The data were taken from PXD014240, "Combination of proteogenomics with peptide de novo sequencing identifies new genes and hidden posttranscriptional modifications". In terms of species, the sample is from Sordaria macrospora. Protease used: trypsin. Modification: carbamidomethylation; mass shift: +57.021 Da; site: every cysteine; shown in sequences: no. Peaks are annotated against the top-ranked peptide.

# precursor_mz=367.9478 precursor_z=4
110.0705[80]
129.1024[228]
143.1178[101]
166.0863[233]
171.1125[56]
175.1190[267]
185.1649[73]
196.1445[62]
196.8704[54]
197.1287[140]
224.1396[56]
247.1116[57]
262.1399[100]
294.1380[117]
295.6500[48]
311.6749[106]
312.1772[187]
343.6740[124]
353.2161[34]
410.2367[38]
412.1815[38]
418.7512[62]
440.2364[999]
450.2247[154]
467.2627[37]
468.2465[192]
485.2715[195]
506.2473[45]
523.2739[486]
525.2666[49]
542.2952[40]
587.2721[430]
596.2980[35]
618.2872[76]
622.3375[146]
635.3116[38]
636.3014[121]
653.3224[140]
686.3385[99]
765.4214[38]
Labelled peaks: {"y1": 175.1190, "y2": 312.1772, "y4": 440.2364, "y5": 587.2721, "y5^2": 294.1380, "y6": 686.3385, "y6^2": 343.6740, "b4": 485.2715, "y5-CH4SO": 523.2739, "y5-CH4SO^2": 262.1399, "y6-CH4SO": 622.3375, "y6-CH4SO^2": 311.6749, "b2-H2O": 224.1396, "b3-NH3": 353.2161, "b4-H2O": 467.2627, "b4-NH3": 468.2465, "b5-NH3": 596.2980, "b6-NH3": 653.3224, "b7-H2O": 765.4214, "int. GL-CO": 143.1178, "int. GL": 171.1125, "int. VM(+15.99)": 247.1116, "imm. H": 110.0705}
Candidate sequences:
1) QLKDQGLVM(+15.99)AGHR: almost certain, 99%
Elemental formula: C61H105N21O19S; Theoretical neutral mass: 1467.7616 Da; Backbone bonds with an ion: 6 of 12; Protein: Translocon Sec61/SecY plug domain-containing protein (SMACR_05120, A0A8S8ZMM1); Location: 393-405